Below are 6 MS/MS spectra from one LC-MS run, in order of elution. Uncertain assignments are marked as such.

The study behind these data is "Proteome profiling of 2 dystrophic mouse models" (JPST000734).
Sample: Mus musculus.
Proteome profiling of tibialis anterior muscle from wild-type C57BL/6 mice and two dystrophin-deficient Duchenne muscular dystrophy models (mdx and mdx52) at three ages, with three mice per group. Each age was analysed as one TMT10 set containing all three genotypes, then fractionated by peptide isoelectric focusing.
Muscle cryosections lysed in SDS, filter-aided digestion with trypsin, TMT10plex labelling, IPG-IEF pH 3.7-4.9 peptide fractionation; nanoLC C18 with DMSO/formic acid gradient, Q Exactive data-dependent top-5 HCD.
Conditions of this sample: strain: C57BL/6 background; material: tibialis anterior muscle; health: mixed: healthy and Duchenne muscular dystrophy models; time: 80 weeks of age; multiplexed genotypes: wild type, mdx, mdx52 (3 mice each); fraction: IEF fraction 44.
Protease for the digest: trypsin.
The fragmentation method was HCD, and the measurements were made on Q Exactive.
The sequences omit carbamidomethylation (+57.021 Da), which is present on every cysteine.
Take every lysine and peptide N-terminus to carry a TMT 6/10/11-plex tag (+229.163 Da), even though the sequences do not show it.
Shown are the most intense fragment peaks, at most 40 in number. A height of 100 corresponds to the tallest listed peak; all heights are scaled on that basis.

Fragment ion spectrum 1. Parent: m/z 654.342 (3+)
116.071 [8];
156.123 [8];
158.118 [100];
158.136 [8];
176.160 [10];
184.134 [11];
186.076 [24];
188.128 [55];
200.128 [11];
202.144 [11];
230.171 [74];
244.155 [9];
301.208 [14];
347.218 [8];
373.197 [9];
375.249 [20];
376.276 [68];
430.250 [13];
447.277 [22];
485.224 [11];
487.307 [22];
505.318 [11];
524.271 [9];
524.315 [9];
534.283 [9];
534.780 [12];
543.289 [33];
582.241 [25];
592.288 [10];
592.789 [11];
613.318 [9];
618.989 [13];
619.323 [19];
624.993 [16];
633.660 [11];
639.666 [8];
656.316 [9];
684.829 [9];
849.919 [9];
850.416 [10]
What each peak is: [(230.171, "tag ion"), (244.155, "y2-H2O 2+"), (301.208, "b1"), (376.276, "y1"), (487.307, "y2-H2O"), (505.318, "y2"), (534.780, "b5 2+"), (582.241, "b3"), (592.288, "b6 2+"), (592.789, "b6 2+ isotope")]
ID: AENEKDATTEK plus a calcium ion in place of two protons (+37.947 Da), site not determined
How sure: 0.90
Organism: Mus musculus

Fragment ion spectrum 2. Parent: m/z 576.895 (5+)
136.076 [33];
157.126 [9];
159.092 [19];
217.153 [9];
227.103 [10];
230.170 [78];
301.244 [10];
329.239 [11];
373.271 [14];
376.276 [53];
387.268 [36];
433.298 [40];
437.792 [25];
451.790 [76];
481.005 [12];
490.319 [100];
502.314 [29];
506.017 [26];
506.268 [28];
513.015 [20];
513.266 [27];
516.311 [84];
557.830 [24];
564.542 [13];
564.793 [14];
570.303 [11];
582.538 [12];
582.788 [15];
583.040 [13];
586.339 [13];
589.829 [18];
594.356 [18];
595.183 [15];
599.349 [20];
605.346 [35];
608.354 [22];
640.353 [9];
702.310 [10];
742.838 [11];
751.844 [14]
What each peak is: [(136.076, "Imm-Y"), (159.092, "Imm-W"), (217.153, "y2 2+"), (230.170, "tag ion"), (301.244, "a1"), (329.239, "b1"), (376.276, "y1"), (387.268, "b3 2+"), (433.298, "y2"), (451.790, "b4 2+"), (490.319, "y3"), (516.311, "b5 2+"), (589.829, "b6 2+"), (605.346, "y4"), (640.353, "b7 2+"), (702.310, "y10 2+"), (742.838, "y11-H2O 2+"), (751.844, "y11 2+")]
ID: VSKEEM(+15.99)TVVWNAPEYDGGK with a calcium ion in place of two protons (+37.947 Da); the site is not settled
How sure: 0.90
Organism: Mus musculus

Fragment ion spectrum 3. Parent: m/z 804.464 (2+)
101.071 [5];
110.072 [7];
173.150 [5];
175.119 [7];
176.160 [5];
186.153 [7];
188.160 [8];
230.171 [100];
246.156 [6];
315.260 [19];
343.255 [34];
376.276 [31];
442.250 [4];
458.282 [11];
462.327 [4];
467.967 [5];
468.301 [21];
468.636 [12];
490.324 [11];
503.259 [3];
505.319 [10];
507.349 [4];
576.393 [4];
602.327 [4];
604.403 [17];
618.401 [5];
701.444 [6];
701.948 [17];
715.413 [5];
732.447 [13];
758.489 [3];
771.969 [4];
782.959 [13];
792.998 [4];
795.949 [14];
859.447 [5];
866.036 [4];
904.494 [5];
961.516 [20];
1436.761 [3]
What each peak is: [(230.171, "tag ion"), (315.260, "a1"), (343.255, "b1"), (376.276, "y1"), (462.327, "a2"), (490.324, "b2"), (505.319, "y2"), (618.401, "y3"), (715.413, "y4-NH3"), (732.447, "y4"), (904.494, "y6"), (961.516, "y7")]
ID: LFRGGDNLEK with an M+1 precursor
How sure: 0.90
Theoretical neutral mass: 1605.9244 Da
Intensity explained: 55%
Bonds covered: 8 of 9
Organism: Mus musculus
Stretches of unproven order: G5-D6

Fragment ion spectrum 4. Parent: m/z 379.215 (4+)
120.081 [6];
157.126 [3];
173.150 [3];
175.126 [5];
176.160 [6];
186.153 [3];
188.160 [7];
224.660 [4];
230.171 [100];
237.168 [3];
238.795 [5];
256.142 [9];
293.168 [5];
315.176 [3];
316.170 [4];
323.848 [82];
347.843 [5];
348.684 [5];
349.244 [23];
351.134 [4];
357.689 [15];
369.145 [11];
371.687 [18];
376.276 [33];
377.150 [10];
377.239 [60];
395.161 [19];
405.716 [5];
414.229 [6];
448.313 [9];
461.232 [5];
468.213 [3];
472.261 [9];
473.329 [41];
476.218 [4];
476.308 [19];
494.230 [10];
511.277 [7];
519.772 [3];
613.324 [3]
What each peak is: [(120.081, "Imm-F"), (230.171, "tag ion"), (237.168, "y2 2+"), (349.244, "a1"), (376.276, "y1"), (377.239, "b1"), (448.313, "a2"), (461.232, "y6-H2O 2+"), (473.329, "y2"), (476.308, "b2"), (519.772, "y7 2+")]
ID: FVVELADPK and a calcium ion in place of two protons (+37.947 Da), position not fixed by the fragments
How sure: 0.90
Organism: Mus musculus

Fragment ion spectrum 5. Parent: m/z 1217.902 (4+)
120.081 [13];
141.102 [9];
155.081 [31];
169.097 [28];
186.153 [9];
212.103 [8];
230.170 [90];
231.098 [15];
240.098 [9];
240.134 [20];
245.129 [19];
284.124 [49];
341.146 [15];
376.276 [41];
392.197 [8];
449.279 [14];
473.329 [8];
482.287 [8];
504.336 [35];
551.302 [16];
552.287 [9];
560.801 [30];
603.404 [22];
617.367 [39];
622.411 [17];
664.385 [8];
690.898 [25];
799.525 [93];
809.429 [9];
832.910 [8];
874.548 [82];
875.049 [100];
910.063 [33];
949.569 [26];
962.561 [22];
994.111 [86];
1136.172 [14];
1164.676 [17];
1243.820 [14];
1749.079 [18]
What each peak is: [(120.081, "Imm-F"), (141.102, "int. PA-CO"), (155.081, "int. GP"), (169.097, "int. PA"), (212.103, "int. GPG"), (230.170, "tag ion"), (231.098, "int. TE"), (240.134, "int. PAA"), (245.129, "int. PF"), (284.124, "int. PGE"), (341.146, "int. GPGE"), (376.276, "y1"), (392.197, "int. PFF"), (504.336, "y2"), (551.302, "b7-H2O 2+"), (603.404, "y3"), (622.411, "y7 2+"), (799.525, "y5"), (874.548, "y11 2+"), (875.049, "y11 2+ isotope"), (910.063, "y12 2+"), (949.569, "int. PFFISK"), (994.111, "y14 2+"), (1243.820, "y7")]
ID: RFVESRDVVM(+15.99)TDTSITEEQ(+0.98)AGPGEPAAPFFISKPVVQK with an M+1 precursor
How sure: 0.30
Other candidates: RFVESRDVVM(+15.99)TDTSITEEQAGPGEPAAPFFISKPVVQK with an M+2 precursor, 0.15; RFVESRDVVMTDTSITEEQAGP(+15.99)GEPAAPFFISKPVVQK with an M+2 precursor, 0.15

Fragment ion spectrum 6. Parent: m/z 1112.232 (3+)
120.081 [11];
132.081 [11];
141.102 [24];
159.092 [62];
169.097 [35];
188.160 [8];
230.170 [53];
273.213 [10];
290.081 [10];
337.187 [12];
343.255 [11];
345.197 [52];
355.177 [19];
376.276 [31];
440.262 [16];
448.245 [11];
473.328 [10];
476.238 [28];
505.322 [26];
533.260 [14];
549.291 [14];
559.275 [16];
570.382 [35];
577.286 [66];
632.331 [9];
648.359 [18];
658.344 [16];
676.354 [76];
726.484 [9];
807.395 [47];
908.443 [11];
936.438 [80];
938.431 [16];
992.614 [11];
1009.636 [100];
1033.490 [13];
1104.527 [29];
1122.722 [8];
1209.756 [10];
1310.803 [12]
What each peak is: [(120.081, "Imm-F"), (141.102, "int. PA-CO"), (159.092, "Imm-W"), (169.097, "int. PA"), (230.170, "tag ion"), (290.081, "int. EC"), (337.187, "int. PAPA"), (345.197, "b1"), (355.177, "int. PAW"), (376.276, "y1"), (440.262, "int. PSVR"), (448.245, "a2"), (473.328, "y2"), (476.238, "b2"), (505.322, "y7 2+"), (549.291, "a3"), (559.275, "b3-H2O"), (570.382, "y3"), (577.286, "b3"), (648.359, "a4"), (658.344, "b4-H2O"), (676.354, "b4"), (726.484, "y4"), (807.395, "b5"), (908.443, "a6"), (936.438, "b6"), (992.614, "y7-NH3"), (1009.636, "y7"), (1033.490, "b7"), (1104.527, "b8"), (1122.722, "y8"), (1209.756, "y9"), (1310.803, "y10")]
ID: DMTVMEPAPAWFECETSIPSVRPPK with an M+1 precursor
How sure: 0.99
Theoretical neutral mass: 3332.6649 Da
Intensity explained: 93%
Bonds covered: 16 of 24
Organism: Mus musculus
Stretches of unproven order: P9-E15, P19-V21